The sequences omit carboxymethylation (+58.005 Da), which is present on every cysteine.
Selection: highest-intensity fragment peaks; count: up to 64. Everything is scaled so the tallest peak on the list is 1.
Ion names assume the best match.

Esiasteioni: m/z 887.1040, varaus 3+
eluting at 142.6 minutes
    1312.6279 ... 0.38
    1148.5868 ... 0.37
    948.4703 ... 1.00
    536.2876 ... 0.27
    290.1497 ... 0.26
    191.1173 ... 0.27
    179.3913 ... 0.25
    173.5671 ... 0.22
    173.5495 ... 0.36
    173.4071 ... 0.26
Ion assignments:
y8	948.4703
y10	1148.5868
b3	290.1497
b5	536.2876
b12	1312.6279
a2	191.1173
Top candidate: AFAFVTFADDQVAQSLCGEDLIIK
Match confidence: 60%

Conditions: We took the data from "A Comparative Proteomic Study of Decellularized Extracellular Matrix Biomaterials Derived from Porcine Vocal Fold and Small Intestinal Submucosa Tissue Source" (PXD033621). In terms of species, the sample is from Sus scrofa. Experimental condition: material: vocal fold; treatment: decellularized. Enzyme used for proteolysis: trypsin. The measurements were made on Orbitrap Fusion.